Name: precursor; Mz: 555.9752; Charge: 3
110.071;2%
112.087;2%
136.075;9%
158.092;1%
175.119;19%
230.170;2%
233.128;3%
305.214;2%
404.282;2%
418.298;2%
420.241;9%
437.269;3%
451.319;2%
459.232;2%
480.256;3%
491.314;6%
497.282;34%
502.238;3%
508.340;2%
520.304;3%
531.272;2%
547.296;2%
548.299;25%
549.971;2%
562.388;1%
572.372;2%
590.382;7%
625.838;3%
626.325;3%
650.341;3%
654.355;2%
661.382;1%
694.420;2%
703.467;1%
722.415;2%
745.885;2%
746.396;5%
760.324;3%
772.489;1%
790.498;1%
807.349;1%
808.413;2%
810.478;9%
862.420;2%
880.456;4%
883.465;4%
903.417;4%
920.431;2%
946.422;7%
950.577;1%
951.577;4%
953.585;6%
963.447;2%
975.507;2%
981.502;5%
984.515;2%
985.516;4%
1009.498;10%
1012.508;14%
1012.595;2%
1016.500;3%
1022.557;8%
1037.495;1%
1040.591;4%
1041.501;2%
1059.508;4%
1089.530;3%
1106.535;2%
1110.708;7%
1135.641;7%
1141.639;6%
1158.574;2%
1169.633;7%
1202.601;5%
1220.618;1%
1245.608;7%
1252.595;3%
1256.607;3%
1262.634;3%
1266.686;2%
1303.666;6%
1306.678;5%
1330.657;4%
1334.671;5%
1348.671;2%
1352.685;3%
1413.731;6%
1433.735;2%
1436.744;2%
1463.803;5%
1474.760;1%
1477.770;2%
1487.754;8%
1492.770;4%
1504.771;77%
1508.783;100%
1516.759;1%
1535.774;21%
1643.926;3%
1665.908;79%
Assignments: 1665.91 -> p | 497.28 -> y4 | 175.12 -> y1 | 1245.61 -> y11-NH3 | 946.42 -> y8-NH3 | 1169.63 -> b8 | 590.38 -> b3 | 491.31 -> b2 | 1141.64 -> a8 | 1059.51 -> y9-NH3 | 1040.59 -> b7 | 626.33 -> y5 | 1262.63 -> y11 | 480.26 -> y4-NH3 | 760.32 -> y6-NH3 | 112.09 -> R-NH3 immonium | 305.21 -> intact tag | 404.28 -> b1 | 549.97 -> p-H2O 3+ | 1012.60 -> a7 | 963.45 -> y8 | 572.37 -> b3-H2O | 1266.69 -> b9 | 1158.57 -> y10-NH3 | 772.49 -> b5-H2O | 703.47 -> b4 | 1474.76 -> b11-NH3 | 158.09 -> y1-NH3 | 562.39 -> a3 | 790.50 -> b5
Ranking: {"[TMTpro]-VSVISVEEPPQR + a sodium ion in place of a proton (+21.982 Da) (site open)": 0.90}
Source protein: Electron transfer flavoprotein subunit beta (Etfb, Q68FU3)
Residues: 222-233
Neutral mass: 1664.904 Da

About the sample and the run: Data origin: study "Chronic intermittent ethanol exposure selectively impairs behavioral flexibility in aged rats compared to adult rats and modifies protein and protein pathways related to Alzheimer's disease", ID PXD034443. The sample derives from Rattus norvegicus. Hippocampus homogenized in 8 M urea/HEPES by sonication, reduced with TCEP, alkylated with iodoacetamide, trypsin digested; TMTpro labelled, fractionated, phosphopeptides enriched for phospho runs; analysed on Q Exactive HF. Experimental condition: material: hippocampus; time: aged (70 weeks old at start); tmt mix: ethanol gavage and water gavage rats; fraction: 23. Protein digestion was performed with trypsin. The mass spectrometer was Q Exactive HF.